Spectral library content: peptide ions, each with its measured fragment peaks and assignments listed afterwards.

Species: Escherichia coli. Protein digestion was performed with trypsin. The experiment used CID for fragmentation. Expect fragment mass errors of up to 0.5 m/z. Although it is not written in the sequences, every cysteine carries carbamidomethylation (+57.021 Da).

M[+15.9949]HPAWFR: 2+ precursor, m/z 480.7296
175.20 2 y1
176.05 3
193.10 4
204.05 6
215.13 2
221.08 31
222.03 3
243.08 5
267.12 3 b2-H2O
268.06 2
285.12 27 b2
286.08 4
322.14 4 y2
360.57 15
371.22 3
372.34 3
382.15 4 b3
389.07 3
398.91 2
402.56 4
407.08 3
422.01 4
431.19 29
432.17 6
434.80 9
435.70 3
436.92 2
439.20 3
441.45 3
442.45 2
445.23 2
448.79 38
449.69 3
450.34 3
453.13 8 b4
454.47 4
456.97 2
458.35 2
459.28 2
460.42 10
463.09 12
464.17 4
465.06 4
466.16 14
466.84 7
469.10 7
470.16 2
471.51 12 parent-H2O 2+
472.14 16
472.80 8
474.91 5
508.17 4 y3
517.81 5
531.13 36
532.12 5
565.19 2
579.08 3
639.14 2 b5
676.25 100 y5
677.25 41 y5 iso1
678.18 7
720.22 17
786.17 2 b6
814.23 2
P(correct): 0.99

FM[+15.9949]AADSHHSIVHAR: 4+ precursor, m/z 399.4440
199.17 3
214.05 18
225.13 4
241.78 5
246.12 4 y2
273.81 3
295.06 11 b2
295.94 6
297.05 4
299.10 11
313.12 6
319.34 4
330.82 4
335.14 4
341.54 11
342.49 7
346.10 4
348.62 100 y9 3+
350.10 4
361.35 3
362.30 7
363.23 4
365.01 3
366.18 5
368.19 18
371.70 6
372.52 23
373.22 11
374.61 14
377.31 11
378.55 6
381.15 16
382.04 10
383.54 71
384.45 6
387.05 8 y10 3+
388.68 4
390.15 28
391.04 15
391.91 5
393.10 7
393.75 10
394.67 3
410.41 17 y7 2+
428.34 15
434.19 89 y12 3+
434.93 12
443.19 26
444.24 3
450.82 7
455.79 4
461.89 6
477.40 5
478.56 4
482.16 9 y4
483.44 24 y13 3+
488.22 3
496.67 6
552.13 16 b5
554.08 5
557.29 7
563.18 3
579.70 13 y10 2+
615.16 4
P(correct): 0.99

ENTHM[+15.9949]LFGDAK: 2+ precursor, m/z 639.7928
218.14 6 y2
390.14 2 y4
419.39 1
464.07 1
467.78 2
509.29 1
518.18 3 y9 2+
518.97 1
532.25 1
537.14 4 y5
566.27 1
573.21 2
575.31 3 y10 2+
576.50 1
577.27 2
585.39 2
586.39 4
589.97 3
595.21 5
596.13 2
598.85 36
600.21 2
607.03 1
607.84 21
609.10 2
611.19 1
612.37 1
613.18 1
617.98 1
621.56 11
622.27 8
630.93 100 parent-H2O 2+
650.22 2 y6
660.34 1
724.19 2
733.27 1
742.18 1
797.22 4 y7
851.25 1
852.28 1
871.27 2
889.32 3 b7
934.32 2 y8
943.29 1
964.36 2
979.34 2
997.33 1
1035.43 1
1043.32 10 b9-H2O
1044.34 4
1056.37 1
1061.34 9 b9
1062.34 3 b9 iso1
1114.31 1
1132.30 1
P(correct): 0.99

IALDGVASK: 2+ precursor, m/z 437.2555
157.06 6 a2
185.13 15 b2
197.10 7
198.08 2
225.11 8
246.17 2
253.13 2
298.14 3 b3
316.13 4
316.86 4
319.10 3
345.14 4
350.22 3
354.10 11
355.14 6
356.20 5
358.82 2
371.09 5
373.22 3
383.78 4
393.11 2
397.62 25
398.27 42
399.08 2
402.00 4
406.79 3
409.15 2
413.24 5 b4
415.06 4
416.00 3
416.91 3
419.04 9
420.03 2
422.22 6
425.01 15
425.93 9
427.33 5
428.27 25 parent-H2O 2+
429.11 3
430.91 100
432.08 2
433.30 5
461.19 7 y5
468.61 9
469.40 53
496.13 11
497.14 8
498.15 3
511.31 2
524.81 4
533.00 3
533.66 32
534.34 10
570.04 2
576.16 14 y6
577.18 2 y6 iso1
579.20 2
591.41 2
627.14 2
689.24 72 y7
690.26 16 y7 iso1
759.24 2
760.30 13 y8
761.25 2 y8 iso1
P(correct): 0.90

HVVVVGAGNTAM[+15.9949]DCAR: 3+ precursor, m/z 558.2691
175.09 11 y1
262.14 30
294.09 5
312.08 11
348.87 6
361.14 18
374.04 5
385.08 10
395.14 10
405.34 7
464.02 6
467.67 17 b10 2+
468.68 7
477.31 16
478.07 9
486.32 10
494.16 10
495.30 42
496.25 17
502.18 23
503.21 16
504.13 80
504.74 84
505.36 20
508.24 17
531.18 16
534.25 6 b5
537.83 7
540.08 35
541.02 12
546.21 8
546.86 14
548.94 69
549.71 26
552.34 100 parent-H2O 3+
571.06 5
576.97 6 b12 2+
595.16 38
596.14 17
597.20 17
612.24 7
643.17 9
668.19 11 y5
696.21 33
697.22 19
698.23 15
710.13 8
714.11 9
718.21 8
719.22 8 y14 2+ or b8
730.25 9
739.20 10 y6
740.25 14
748.28 8
749.71 16 b15 2+
809.27 5
811.30 6
833.20 6
835.24 8
836.23 6
839.32 10
840.33 8
968.38 8
969.36 6
P(correct): 0.95